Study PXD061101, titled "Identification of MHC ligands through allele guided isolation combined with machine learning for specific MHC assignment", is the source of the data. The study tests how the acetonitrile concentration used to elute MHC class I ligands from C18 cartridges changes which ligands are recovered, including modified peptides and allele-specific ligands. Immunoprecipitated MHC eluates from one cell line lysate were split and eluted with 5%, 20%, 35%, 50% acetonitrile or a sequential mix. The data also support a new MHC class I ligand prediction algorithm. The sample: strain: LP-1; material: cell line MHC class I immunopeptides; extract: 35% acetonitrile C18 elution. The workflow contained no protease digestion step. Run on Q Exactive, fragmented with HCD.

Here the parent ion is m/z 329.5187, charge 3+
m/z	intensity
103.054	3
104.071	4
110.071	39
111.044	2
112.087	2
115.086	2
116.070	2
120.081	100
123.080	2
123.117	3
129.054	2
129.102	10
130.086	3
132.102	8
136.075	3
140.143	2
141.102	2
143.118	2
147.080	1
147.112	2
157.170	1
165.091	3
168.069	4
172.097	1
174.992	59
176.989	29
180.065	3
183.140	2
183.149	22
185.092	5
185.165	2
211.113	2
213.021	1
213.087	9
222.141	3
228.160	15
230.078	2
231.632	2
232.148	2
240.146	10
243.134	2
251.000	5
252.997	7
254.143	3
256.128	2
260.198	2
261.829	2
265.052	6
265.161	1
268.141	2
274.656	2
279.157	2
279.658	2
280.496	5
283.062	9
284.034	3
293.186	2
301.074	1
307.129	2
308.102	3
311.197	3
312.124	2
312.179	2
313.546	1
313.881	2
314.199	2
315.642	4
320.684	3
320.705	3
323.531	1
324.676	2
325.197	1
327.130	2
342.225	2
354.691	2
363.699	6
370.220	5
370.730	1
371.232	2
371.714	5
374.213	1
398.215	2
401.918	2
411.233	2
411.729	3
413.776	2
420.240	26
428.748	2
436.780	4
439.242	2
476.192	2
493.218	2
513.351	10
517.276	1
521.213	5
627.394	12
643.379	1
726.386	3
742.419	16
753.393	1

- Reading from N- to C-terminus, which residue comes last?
  L/I = leucine or isoleucine.

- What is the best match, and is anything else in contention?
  {"FPDNPRKL": "99%"}

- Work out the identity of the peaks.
  112.087 [imm R-NH3] | 120.081 [imm F] | 132.102 [y_1] | 260.198 [y_2] | 280.496 [y_7+++] | 314.199 [y_5++] | 327.130 [internal PDN] | 371.714 [y_6++] | 411.233 [y_7-H2O++] | 411.729 [y_7-NH3++] | 420.240 [y_7++] | 513.351 [y_4] | 627.394 [y_5] | 742.419 [y_6]